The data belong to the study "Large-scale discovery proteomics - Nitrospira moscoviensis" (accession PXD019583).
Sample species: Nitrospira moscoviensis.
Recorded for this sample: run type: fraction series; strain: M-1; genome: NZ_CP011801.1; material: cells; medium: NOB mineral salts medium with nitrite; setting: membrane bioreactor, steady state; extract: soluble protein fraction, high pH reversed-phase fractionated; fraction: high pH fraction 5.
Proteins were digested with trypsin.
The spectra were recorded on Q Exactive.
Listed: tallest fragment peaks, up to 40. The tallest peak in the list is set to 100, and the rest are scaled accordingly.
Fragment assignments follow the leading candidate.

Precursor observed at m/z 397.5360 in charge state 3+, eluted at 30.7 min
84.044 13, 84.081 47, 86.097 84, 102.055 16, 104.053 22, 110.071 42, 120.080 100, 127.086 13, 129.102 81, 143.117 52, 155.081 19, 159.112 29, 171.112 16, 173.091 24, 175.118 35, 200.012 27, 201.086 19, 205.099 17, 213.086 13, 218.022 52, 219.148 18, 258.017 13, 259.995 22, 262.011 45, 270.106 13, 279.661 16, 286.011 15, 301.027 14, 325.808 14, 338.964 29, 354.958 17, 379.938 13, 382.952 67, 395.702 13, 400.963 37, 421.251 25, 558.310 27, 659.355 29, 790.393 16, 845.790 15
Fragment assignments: imm F at 120.080 | a2 at 143.117 | imm H at 110.071 | y1 at 175.118 | y5 at 659.355 | y4 at 558.310 | y3 at 421.251 | imm M at 104.053 | y6 at 790.393 | imm E at 102.055 | y4^2+ at 279.661 | b2 at 171.112 | imm E-H2O at 84.044 | y6^2+ at 395.702
Assignment: VAETMTHFVR
Estimated probability: 99%
PTMs: none
Chemical formula: C52H83N15O15S
Precursor mass error: -4.4 ppm
Bonds covered: 6 of 9
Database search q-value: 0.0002
From protein: Putative dioxygenase (NITMOv2_0063, A0A0K2G6F0)
Position in protein: 92-101
Species: Nitrospira moscoviensis
Order not shown by the fragments: V1-A2, E3-T4, F8-V9